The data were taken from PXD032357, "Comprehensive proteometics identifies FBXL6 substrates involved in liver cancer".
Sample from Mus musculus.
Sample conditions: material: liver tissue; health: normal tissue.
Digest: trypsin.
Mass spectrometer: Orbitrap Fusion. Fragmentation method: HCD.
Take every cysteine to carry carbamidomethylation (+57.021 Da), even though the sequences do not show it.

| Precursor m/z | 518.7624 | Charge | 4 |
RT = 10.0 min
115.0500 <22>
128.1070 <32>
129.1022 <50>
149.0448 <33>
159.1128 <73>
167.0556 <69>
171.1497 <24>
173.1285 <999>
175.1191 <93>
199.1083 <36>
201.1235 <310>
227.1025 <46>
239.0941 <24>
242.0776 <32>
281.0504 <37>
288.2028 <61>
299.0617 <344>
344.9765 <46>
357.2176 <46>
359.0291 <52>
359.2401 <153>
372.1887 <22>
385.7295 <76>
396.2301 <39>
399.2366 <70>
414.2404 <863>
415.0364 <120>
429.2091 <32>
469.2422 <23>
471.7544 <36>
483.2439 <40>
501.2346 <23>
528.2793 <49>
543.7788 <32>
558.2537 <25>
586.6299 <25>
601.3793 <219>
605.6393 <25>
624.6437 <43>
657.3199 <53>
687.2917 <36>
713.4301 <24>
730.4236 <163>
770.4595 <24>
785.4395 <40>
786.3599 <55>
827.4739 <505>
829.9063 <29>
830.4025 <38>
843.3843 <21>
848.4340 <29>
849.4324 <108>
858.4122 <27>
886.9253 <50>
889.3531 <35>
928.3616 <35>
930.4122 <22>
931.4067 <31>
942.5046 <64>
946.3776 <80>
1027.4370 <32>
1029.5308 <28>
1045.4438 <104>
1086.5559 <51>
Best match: TVVGK(+114.04)EEEGSDPEK(+114.04)ALR, good
Elemental formula: C85H142N26O34
Calculated mass: 2071.0182 Da
Error: +1.1 ppm
Explained intensity: 67%
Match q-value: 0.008
Protein: Phospholipid-transporting ATPase ABCA3 (Abca3, Q8R420)
Residues: 499-515
Observed mass: 2071.020 Da
Ion assignments: 173.1285 -> a2, 175.1191 -> y1, 199.1083 -> int PE-CO, 201.1235 -> b2, 227.1025 -> int PE, 288.2028 -> y2, 357.2176 -> b4, 359.2401 -> y3, 372.1887 -> int K(+114.04)E, 399.2366 -> int VGK(+114.04), 414.2404 -> y6++, 429.2091 -> int GK(+114.04)E, 469.2422 -> int PEK(+114.04), 471.7544 -> y7++, 501.2346 -> int K(+114.04)EE, 528.2793 -> int VGK(+114.04)E, 543.7788 -> y9++, 558.2537 -> int GK(+114.04)EE, 601.3793 -> y4, 624.6437 -> y15+++, 730.4236 -> y5, 827.4739 -> y6, 858.4122 -> y13++, 886.9253 -> y14++, 942.5046 -> y7, 1029.5308 -> y8, 1086.5559 -> y9